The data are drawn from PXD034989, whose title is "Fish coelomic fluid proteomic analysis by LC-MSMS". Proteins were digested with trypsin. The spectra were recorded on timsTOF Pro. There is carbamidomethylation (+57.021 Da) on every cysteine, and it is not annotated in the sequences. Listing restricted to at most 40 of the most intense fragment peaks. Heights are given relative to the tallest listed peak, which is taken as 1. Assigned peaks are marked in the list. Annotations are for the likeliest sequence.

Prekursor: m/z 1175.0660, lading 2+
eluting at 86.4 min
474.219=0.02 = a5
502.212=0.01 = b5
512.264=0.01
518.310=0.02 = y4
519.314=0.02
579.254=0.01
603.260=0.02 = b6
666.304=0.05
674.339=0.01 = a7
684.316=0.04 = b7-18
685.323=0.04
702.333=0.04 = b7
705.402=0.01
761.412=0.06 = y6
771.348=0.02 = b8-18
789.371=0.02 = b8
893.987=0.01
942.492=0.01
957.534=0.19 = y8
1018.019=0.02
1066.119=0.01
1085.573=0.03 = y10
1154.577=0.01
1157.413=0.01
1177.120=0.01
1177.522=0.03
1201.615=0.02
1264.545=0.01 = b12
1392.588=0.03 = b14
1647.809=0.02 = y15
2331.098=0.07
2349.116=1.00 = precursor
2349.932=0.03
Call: EGESVTVSCLSDGAPVGWMVLR
Confidence: 90%
Modifications: only the fixed ones; Formula: C100H161N27O34S2; Theoretical neutral mass: 2348.1141 Da; Share of listed intensity explained: 80%; Cleavages seen: 8 of 21; Observed mass: 2348.117 Da